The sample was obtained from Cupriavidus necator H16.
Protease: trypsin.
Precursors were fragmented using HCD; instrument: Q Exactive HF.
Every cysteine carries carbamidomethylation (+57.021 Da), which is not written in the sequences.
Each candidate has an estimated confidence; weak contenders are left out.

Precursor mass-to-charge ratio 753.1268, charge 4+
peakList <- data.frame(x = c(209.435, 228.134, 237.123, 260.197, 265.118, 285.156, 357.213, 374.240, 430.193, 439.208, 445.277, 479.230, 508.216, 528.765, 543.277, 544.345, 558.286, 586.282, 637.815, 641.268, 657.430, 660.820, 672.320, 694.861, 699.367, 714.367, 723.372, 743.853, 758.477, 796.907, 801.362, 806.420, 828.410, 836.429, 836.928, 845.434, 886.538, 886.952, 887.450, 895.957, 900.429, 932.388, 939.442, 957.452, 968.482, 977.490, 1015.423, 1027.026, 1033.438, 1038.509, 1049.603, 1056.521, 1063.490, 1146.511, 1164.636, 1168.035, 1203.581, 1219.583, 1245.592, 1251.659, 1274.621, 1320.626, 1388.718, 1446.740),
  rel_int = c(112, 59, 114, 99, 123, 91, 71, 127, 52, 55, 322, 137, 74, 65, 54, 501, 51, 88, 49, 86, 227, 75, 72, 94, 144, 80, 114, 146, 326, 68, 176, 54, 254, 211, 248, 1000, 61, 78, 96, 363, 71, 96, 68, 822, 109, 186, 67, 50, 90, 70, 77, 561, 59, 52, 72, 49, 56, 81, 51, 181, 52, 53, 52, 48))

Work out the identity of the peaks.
{"b(3)+": 228.134, "internal YT-CO": 237.123, "y(2)+": 260.197, "internal YT": 265.118, "internal VAN": 285.156, "y(3)-NH3+": 357.213, "y(3)+": 374.240, "internal ADKD": 430.193, "internal PFGH": 439.208, "y(4)+": 445.277, "b(9)++": 479.230, "b(10)++": 528.765, "y(5)+": 544.345, "a(6)+": 558.286, "b(6)+": 586.282, "internal PFGHSD": 641.268, "y(6)+": 657.430, "b(12)++": 660.820, "y(12)++": 694.861, "b(7)+": 699.367, "y(13)-H2O++": 714.367, "y(13)++": 723.372, "y(7)+": 758.477, "y(14)++": 796.907, "b(8)+": 828.410, "y(15)-H2O++": 836.429, "y(15)-NH3++": 836.928, "y(15)++": 845.434, "y(8)+": 886.538, "y(16)-H2O++": 886.952, "y(16)-NH3++": 887.450, "y(16)++": 895.957, "b(9)-H2O+": 939.442, "b(9)+": 957.452, "y(17)-H2O++": 968.482, "y(17)++": 977.490, "y(18)++": 1027.026, "b(10)-H2O+": 1038.509, "y(9)+": 1049.603, "b(10)+": 1056.521, "y(10)+": 1164.636, "b(21)-H2O++": 1168.035, "b(11)+": 1219.583, "y(11)+": 1251.659, "b(12)+": 1320.626, "y(12)+": 1388.718}

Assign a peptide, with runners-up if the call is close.
GVADKDIEEVYTPFGHSDYQTIVANIK (0.99)

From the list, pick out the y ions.
y2, y3, y4, y5, y6, y7, y8, y9, y10, y11, y12, y13, y14, y15, y16, y17 and y18.

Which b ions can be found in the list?
b3, b6, b7, b8, b9, b10, b11 and b12.